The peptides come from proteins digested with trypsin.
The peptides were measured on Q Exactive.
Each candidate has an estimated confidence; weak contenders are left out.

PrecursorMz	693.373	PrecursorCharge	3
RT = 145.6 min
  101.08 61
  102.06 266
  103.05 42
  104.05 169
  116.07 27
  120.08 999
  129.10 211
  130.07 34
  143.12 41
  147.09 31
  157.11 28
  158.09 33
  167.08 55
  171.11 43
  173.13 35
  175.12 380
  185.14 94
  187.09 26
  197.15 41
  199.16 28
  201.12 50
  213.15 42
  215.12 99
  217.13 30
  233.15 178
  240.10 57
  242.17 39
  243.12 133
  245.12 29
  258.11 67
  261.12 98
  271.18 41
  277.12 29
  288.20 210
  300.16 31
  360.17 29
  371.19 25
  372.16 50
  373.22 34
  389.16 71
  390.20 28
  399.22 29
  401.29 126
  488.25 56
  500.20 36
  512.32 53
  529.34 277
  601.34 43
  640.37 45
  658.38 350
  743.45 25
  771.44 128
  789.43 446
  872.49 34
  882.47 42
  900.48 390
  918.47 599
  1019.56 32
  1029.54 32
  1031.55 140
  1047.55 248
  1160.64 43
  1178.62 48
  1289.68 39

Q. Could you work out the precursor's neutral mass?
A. It comes to 2077.097 Da, via (m/z − 1.00728) × 3.

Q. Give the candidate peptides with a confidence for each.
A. KLMDLGLEFIEMEQIIR (99%)

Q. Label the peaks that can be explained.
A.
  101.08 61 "?"
  102.06 266 "imm. E"
  103.05 42 "?"
  104.05 169 "imm. M"
  116.07 27 "?"
  120.08 999 "imm. F"
  129.10 211 "?"
  130.07 34 "?"
  143.12 41 "?"
  147.09 31 "?"
  157.11 28 "y1-18"
  158.09 33 "y1-17"
  167.08 55 "?"
  171.11 43 "?"
  173.13 35 "?"
  175.12 380 "y1"
  185.14 94 "?"
  187.09 26 "?"
  197.15 41 "?"
  199.16 28 "?"
  201.12 50 "?"
  213.15 42 "?"
  215.12 99 "?"
  217.13 30 "?"
  233.15 178 "?"
  240.10 57 "?"
  242.17 39 "?"
  243.12 133 "?"
  245.12 29 "?"
  258.11 67 "?"
  261.12 98 "?"
  271.18 41 "y2-17"
  277.12 29 "int EF"
  288.20 210 "y2"
  300.16 31 "int GLE"
  360.17 29 "?"
  371.19 25 "int EQI"
  372.16 50 "?"
  373.22 34 "?"
  389.16 71 "?"
  390.20 28 "int LEF"
  399.22 29 "?"
  401.29 126 "y3"
  488.25 56 "b4"
  500.20 36 "?"
  512.32 53 "y4-17"
  529.34 277 "y4"
  601.34 43 "b5"
  640.37 45 "?"
  658.38 350 "y5"
  743.45 25 "a7"
  771.44 128 "b7"
  789.43 446 "y6"
  872.49 34 "a8"
  882.47 42 "b8-18"
  900.48 390 "b8"
  918.47 599 "y7"
  1019.56 32 "a9"
  1029.54 32 "b9-18"
  1031.55 140 "y8"
  1047.55 248 "b9"
  1160.64 43 "b10"
  1178.62 48 "y9"
  1289.68 39 "b11"

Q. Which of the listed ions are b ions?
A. b4, b5, b7, b8, b9, b10 and b11.

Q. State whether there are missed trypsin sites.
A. Count: 1. Location: after K1.

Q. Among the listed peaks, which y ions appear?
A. y1, y2, y3, y4, y5, y6, y7, y8 and y9.